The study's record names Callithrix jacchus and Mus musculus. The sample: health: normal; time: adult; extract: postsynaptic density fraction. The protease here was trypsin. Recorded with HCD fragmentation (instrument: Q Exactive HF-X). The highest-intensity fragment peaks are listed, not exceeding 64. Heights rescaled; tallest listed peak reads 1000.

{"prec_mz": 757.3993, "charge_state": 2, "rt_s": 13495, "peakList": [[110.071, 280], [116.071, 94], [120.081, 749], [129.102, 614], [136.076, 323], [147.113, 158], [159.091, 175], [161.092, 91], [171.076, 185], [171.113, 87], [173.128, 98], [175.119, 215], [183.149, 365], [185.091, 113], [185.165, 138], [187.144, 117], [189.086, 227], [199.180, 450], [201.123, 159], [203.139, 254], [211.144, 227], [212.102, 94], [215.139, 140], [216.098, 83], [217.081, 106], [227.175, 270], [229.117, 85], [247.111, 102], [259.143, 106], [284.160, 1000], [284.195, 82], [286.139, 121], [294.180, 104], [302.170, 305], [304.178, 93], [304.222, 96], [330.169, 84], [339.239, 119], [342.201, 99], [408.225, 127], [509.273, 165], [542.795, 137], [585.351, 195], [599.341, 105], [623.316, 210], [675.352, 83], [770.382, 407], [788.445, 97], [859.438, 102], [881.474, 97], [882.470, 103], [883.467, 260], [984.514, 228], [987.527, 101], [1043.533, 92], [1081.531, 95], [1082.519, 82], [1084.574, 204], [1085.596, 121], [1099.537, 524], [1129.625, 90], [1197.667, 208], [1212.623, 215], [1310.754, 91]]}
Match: STLIDTLFNTNFK, secure
Elemental formula: C69H108N16O22 | Monoisotopic mass: 1512.7824 Da | Precursor error: +1.1 ppm | Share of listed intensity explained: 59% | Measured neutral mass: 1512.784 Da | Residues whose order the peaks leave open: S1-T2
Ions assigned: 284.160 b3-H2O | 120.081 imm(F) | 129.102 y1-H2O | 1099.537 y9 | 199.180 int. LI-CO | 770.382 y6 | 302.170 b3 | 227.175 int. LI | 883.467 y7 | 984.514 y8 | 189.086 b2 | 1212.623 y10 | 623.316 y5 | 171.076 b2-H2O | 509.273 y4 | 201.123 int. ID-CO | 147.113 y1 | 215.139 int. TL | 408.225 y3 | 187.144 int. TL-CO | 217.081 int. DT | 294.180 y2 | 342.201 int. LID | 1081.531 y9-H2O | 161.092 a2 | 229.117 int. ID | 216.098 int. NT | 1082.519 y9-NH3